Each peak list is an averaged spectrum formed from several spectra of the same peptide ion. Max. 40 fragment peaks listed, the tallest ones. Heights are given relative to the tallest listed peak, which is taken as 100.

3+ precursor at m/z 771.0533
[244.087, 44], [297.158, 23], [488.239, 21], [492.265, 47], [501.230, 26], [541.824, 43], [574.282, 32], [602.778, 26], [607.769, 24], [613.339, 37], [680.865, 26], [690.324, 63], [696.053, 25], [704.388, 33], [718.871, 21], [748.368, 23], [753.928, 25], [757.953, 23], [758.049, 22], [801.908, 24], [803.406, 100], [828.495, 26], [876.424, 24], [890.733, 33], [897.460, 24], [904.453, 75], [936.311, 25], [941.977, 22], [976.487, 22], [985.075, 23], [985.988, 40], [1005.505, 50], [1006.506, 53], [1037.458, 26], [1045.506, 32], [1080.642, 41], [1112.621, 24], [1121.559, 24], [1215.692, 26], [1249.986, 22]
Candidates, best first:
- GDAVSAFGGIVAFNTTIDEDLAK [fairly confident]
Modifications: none
Molecular formula: C102H159N25O36
Calculated mass: 2310.1380 Da
Cleavages seen: 8 of 22
Fragment annotation:
| m/z | ion |
|---|---|
| 244.09 | b3 |
| 501.23 | b6 |
| 690.32 | y6 |
| 718.87 | y13^2+ |
| 803.41 | y7 |
| 897.46 | y17-NH3^2+ |
| 904.45 | y8 |
| 976.49 | y19-NH3^2+ |
| 1005.51 | y9 |
| 1006.51 | y9 M+1 |
| 1045.51 | b12 |

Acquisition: The sample material stems from Zea mays. The experiment used CID for fragmentation.